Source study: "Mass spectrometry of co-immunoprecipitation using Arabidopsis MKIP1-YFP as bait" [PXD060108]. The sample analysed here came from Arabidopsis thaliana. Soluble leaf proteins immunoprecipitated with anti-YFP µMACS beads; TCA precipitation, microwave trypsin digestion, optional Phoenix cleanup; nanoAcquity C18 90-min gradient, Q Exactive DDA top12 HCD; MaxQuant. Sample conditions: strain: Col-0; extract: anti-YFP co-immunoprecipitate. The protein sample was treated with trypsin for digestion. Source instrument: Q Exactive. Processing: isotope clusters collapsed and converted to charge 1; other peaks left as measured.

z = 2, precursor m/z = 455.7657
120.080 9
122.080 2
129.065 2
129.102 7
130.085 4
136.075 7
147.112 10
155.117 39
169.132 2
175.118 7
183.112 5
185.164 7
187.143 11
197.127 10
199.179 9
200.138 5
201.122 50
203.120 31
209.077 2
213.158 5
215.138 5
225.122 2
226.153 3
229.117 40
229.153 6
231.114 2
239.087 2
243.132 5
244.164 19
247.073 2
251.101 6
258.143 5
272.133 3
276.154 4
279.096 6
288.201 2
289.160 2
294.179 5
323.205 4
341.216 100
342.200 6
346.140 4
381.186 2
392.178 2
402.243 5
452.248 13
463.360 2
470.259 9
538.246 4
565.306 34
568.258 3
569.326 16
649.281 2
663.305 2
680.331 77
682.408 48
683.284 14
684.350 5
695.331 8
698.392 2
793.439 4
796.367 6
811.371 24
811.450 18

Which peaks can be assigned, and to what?
y3 341.216
a2 201.122
y6 682.408
b2 229.117
y2 244.164
y7 811.450
y5 569.326
y4-H2O 452.248
y1 147.112
y4 470.259
internal-LV-CO 185.164
y1-H2O 129.102
b3 342.200
internal-LV 213.158
internal-EL 243.132
internal-EL-CO 215.138
y7-H2O 793.439
y1-NH3 130.085
y3-H2O 323.205
y2-H2O 226.153
internal-EL-H2O 225.122

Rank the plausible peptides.
VELVEPPK (high, 99%)

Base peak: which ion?
m/z 341.216 is identified as y3, representing the last 3 residues (PPK), charge 1+.